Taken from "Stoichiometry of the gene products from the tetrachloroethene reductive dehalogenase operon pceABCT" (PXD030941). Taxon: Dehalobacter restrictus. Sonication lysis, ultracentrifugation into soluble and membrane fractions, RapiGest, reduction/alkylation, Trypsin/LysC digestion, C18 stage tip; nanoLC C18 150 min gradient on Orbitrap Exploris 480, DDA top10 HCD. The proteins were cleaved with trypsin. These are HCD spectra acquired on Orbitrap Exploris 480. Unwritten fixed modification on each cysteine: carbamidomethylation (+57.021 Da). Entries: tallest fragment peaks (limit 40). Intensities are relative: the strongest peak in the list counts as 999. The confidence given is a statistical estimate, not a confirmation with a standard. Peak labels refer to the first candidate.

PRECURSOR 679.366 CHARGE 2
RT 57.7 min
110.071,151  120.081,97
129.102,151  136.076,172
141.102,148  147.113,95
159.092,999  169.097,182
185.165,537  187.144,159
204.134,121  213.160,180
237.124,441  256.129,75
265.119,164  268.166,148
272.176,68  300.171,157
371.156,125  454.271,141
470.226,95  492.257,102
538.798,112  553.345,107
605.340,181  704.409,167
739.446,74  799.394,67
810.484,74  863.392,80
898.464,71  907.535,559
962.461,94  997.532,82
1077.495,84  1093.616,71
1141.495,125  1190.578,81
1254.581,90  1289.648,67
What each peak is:
147.113 → y1 +K
204.134 → y2 +G
553.345 → y5 +HLV
739.446 → y7 +SV
810.484 → y8 +A
907.535 → y9 +P
454.271 → y9++
1093.616 → y10 +W
265.119 → b2 +TY
129.102 → y1-H2O
538.798 → y10-NH3++
237.124 → a2
141.102 → internal PA-CO
169.097 → internal PA
185.165 → internal LV-CO
213.160 → internal LV
256.129 → internal PAS
492.257 → internal PASVH
605.340 → internal PASVHL
110.071 → immonium H
136.076 → immonium Y
159.092 → immonium W
Proposed sequence: TYWPASVHLVGK (confidence 99%)
Chemical formula: C65H96N16O16
Bonds covered: 7 of 11
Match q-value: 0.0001
Order not shown by the fragments: T1-Y2, S6-V7, H8-V10